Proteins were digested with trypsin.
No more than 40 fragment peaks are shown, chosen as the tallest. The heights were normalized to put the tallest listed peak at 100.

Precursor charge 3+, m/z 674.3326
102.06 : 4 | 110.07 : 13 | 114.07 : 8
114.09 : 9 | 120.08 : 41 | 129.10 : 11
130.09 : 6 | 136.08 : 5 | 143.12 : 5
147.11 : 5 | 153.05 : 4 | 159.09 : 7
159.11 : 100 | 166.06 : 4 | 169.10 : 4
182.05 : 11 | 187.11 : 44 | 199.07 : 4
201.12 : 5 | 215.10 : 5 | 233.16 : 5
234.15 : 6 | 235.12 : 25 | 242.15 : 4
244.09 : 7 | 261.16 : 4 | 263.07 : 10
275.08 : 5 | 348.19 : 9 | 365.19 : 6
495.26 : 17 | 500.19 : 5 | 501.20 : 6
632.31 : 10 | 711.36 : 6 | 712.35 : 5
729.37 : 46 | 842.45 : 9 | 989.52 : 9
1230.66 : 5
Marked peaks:
mz,ion
147.11,y1
234.15,y2
348.19,y3
495.26,y4
632.31,y5
729.37,y6
365.19,y6^2
842.45,y7
989.52,y8
1230.66,y11
187.11,b2
129.10,y1-18
130.09,y1-17
711.36,y6-18
712.35,y6-17
169.10,b2-18
159.11,a2
215.10,int VD
233.16,int LF-28
235.12,int PH
242.15,int GAL
244.09,int NE
261.16,int LF
263.07,int DM(+15.99)
102.06,imm E
110.07,imm H
120.08,imm F
Suggested sequence: SVVDM(+15.99)NEGALFLPHFNSK - 99%
Modifications: oxidation on M5; Theoretical neutral mass: 2019.9724 Da; Matched intensity: 84%; Cleavages seen: 10 of 17; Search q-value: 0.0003; Measured neutral mass: 2019.976 Da; Specificity: one end was not made by the enzyme; Order not shown by the fragments: S1-V2, V3-E7, G8-L10